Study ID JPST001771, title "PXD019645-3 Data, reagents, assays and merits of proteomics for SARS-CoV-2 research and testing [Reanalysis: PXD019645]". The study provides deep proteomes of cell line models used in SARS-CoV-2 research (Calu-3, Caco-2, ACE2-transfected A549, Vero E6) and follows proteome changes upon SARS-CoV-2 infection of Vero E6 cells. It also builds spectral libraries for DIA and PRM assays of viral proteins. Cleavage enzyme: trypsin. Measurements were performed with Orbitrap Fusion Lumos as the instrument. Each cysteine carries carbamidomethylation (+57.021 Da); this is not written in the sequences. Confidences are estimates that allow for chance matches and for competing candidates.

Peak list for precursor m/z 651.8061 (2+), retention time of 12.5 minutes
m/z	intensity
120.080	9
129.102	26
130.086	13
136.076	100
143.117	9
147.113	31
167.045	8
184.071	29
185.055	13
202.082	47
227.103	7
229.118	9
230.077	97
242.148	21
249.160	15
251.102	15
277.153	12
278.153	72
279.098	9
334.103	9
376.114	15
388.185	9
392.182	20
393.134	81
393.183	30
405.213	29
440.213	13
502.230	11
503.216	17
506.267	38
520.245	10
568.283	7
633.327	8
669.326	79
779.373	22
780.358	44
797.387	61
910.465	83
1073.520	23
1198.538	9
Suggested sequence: NDYLQYLDMK (99%)
Mods: none
Monoisotopic mass: 1301.5962 Da
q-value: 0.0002
Observed mass: 1301.598 Da
Order not fixed by the main ion series: N1-D2
Marked peaks: y1-H2O at 129.102, y1-NH3 at 130.086, Y immonium at 136.076, y1 at 147.113, a2 at 202.082, internal-LD at 229.118, b2 at 230.077, internal-LQ at 242.148, internal-YL-CO at 249.160, internal-DY-CO at 251.102, internal-YL at 277.153, y2 at 278.153, internal-DY at 279.098, b3-NH3 at 376.114, internal-DYL at 392.182, b3 at 393.134, y3 at 393.183, internal-YLQ at 405.213, y4 at 506.267, y5 at 669.326, y6-H2O at 779.373, y6-NH3 at 780.358, y6 at 797.387, y7 at 910.465, y8 at 1073.520